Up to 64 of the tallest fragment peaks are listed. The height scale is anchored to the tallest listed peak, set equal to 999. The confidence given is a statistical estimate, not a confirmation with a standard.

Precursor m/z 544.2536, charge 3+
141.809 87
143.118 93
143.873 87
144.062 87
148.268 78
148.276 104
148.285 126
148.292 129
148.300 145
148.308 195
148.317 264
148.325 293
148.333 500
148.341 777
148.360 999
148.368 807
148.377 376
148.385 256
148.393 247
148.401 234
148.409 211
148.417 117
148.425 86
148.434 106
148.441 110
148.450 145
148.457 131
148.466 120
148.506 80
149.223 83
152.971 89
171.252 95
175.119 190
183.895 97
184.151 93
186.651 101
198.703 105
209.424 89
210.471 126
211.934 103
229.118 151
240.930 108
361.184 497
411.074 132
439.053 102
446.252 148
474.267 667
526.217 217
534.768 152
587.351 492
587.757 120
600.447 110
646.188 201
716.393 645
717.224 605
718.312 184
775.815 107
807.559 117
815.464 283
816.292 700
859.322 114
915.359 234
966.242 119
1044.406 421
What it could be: {"HDS(+79.97)PEAVVEIIGER": "near certain, 99%"}
Calculated monoisotopic mass: 1629.7400 Da
Matched intensity: 35%
Fragment ions:
175.119 y1
361.184 y3
474.267 y4
587.351 y5
646.188 b5
716.393 y6
717.224 b6
718.312 b7-H3PO4
815.464 y7
816.292 b7
915.359 b8
1044.406 b9

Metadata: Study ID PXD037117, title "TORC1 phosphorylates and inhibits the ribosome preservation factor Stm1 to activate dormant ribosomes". The study's record names Saccharomyces cerevisiae and Homo sapiens. The measurements were made on Orbitrap Fusion Lumos.